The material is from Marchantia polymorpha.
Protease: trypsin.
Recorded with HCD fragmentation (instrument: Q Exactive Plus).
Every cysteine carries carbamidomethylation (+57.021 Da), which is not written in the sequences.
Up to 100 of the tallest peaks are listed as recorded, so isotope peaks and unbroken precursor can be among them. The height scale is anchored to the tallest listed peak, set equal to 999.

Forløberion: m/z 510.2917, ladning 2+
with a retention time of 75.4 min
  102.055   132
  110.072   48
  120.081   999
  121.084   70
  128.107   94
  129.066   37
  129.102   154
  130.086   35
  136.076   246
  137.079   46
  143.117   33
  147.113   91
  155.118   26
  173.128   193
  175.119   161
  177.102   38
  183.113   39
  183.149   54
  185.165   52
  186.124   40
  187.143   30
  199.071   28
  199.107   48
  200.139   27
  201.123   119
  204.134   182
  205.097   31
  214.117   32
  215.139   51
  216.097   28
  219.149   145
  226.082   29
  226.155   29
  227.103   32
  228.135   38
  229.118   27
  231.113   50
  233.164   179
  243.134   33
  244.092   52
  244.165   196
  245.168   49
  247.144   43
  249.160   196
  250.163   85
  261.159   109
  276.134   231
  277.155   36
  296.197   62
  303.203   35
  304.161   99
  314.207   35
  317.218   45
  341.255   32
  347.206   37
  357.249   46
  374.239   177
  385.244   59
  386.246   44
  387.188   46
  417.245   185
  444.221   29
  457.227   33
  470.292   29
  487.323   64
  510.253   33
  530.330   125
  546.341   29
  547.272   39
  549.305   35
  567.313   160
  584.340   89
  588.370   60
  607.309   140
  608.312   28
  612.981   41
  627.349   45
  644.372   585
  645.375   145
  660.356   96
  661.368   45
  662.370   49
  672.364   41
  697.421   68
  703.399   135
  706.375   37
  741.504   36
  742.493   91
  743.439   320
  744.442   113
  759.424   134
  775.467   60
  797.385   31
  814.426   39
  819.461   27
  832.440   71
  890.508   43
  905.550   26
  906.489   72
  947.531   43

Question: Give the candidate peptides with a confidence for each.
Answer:
  LFVIDEVGK: near certain, 99%

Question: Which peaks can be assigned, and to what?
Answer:
imm. F 120.081
y2 204.134
a2 233.164
y1-H2O 129.102
y7 759.424
imm. E 102.055
b2 261.159
y6 660.356
y1 147.113
y8 906.489
imm. F M+1 121.084
y2-H2O 186.124
y5 547.272
y3 303.203
y1-NH3 130.086
internal VIDE 457.227